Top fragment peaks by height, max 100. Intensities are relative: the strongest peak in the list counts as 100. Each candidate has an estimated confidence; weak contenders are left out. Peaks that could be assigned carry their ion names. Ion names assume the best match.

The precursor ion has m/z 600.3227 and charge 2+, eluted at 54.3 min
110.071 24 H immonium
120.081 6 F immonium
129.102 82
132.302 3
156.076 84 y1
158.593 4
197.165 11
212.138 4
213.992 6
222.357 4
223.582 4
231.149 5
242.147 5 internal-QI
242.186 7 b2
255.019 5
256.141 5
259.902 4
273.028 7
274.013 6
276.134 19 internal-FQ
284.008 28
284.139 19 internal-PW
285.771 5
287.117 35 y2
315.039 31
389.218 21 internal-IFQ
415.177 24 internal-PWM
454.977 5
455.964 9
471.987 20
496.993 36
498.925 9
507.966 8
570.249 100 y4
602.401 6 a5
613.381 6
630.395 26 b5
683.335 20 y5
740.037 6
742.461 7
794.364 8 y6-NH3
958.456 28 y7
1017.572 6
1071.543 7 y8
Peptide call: KIFQIPWMH
Reliability: confident
Competing matches: nothing close
Modifications: none; Calculated monoisotopic mass: 1198.6321 Da; From protein: Interferon regulatory factor 2 (IRF2, P14316); Organism: Homo sapiens; Stretches of unproven order: F3-Q4, P6-W7

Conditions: Organism: Homo sapiens. Dissociation method: HCD.